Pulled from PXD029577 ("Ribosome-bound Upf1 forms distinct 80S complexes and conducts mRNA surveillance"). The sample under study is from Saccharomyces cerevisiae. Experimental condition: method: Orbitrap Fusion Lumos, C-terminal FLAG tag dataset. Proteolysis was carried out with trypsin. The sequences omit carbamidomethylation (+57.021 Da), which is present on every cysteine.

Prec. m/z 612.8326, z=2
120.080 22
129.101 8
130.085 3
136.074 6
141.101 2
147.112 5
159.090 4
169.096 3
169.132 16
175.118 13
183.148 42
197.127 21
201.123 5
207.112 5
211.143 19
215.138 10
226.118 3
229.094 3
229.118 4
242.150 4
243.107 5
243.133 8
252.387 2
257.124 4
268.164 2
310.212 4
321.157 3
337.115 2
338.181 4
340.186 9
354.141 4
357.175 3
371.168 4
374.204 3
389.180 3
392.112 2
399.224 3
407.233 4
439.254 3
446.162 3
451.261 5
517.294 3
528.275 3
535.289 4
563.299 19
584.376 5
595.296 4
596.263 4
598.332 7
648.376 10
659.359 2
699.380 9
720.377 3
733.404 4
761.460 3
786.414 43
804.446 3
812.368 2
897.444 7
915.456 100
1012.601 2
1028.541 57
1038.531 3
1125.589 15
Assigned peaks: y1 = 175.118, y2 = 338.181, y3 = 451.261, y4 = 598.332, y5 = 699.380, y6 = 786.414, y7 = 915.456, y8 = 1028.541, y9 = 1125.589, y9^2 = 563.299, b2 = 197.127, b3 = 310.212, b4 = 439.254, y2-NH3 = 321.157, y7-H2O = 897.444, a2 = 169.132, internal PI-CO = 183.148, internal PI = 211.143, internal IE-CO = 215.138, internal IE = 243.133, internal PIE = 340.186, Imm-F = 120.080, Imm-Y = 136.074
Possible peptides:
1. VPIESTFLYR, 99%
PTMs: none
Theoretical neutral mass: 1223.6550 Da
Error: -3.6 ppm
Backbone bonds with an ion: 9 of 9
Organism: Saccharomyces cerevisiae
Measured neutral mass: 1223.651 Da
Residues whose order the peaks leave open: none